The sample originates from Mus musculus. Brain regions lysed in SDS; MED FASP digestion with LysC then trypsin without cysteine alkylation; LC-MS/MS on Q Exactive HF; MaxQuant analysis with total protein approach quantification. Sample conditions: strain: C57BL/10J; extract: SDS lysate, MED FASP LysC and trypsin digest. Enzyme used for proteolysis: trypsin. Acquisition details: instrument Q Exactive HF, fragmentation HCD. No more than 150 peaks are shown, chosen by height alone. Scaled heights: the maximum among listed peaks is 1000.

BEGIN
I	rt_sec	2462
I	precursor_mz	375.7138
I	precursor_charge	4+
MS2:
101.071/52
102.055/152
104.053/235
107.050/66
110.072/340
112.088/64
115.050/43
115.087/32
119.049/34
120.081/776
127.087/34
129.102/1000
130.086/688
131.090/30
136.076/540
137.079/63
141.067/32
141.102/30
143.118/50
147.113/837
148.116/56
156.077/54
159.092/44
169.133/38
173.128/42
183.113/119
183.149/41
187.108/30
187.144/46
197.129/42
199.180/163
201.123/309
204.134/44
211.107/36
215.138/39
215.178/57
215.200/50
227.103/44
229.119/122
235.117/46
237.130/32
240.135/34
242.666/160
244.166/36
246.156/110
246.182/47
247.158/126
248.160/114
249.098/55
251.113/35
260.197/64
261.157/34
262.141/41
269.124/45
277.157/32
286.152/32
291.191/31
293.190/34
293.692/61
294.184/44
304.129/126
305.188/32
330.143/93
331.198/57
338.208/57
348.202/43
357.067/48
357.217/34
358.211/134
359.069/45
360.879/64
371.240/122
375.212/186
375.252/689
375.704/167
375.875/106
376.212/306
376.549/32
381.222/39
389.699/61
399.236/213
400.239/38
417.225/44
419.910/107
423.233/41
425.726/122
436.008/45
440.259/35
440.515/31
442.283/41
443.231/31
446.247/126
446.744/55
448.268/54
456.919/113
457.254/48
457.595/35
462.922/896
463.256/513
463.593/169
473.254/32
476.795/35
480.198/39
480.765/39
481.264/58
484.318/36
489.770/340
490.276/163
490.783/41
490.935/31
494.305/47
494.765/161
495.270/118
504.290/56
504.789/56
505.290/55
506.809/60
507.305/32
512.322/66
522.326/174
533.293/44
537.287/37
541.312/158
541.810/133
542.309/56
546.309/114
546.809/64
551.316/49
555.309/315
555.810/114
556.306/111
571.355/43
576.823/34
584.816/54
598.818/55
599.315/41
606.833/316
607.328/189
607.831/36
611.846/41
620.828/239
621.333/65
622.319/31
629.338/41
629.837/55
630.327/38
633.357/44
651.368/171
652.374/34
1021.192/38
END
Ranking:
- IERLPLERNTMK 0.99
Modifications: none
Formula: C64H114N20O19S
Precursor error: -1.9 ppm
Explained intensity: 34%
Bonds covered: 8 of 11
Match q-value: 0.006
Protein match: Nidogen-1 (Nid1, P10493)
Order not shown by the fragments: E7-T10
What each peak is:
mz,ion
102.055,imm(E)
104.053,imm(M)
112.088,imm(R-NH3)
129.102,y_1-H2O
130.086,y_1-NH3
131.090,y_1-NH3 isotope
147.113,y_1
148.116,y_1 isotope
215.138,a_2
305.188,b_5 2+
371.240,a_3
381.222,b_3-H2O
389.699,y_6 2+
399.236,b_3
400.239,b_3 isotope
419.910,y_10 3+
446.247,y_7 2+
462.922,y_11 3+
463.256,y_11 3+ isotope
463.593,y_11 3+ 2nd isotope
494.305,b_4-H2O
494.765,y_8 2+
495.270,y_8 2+ isotope
512.322,b_4
551.316,y_9 2+
611.846,b_10 2+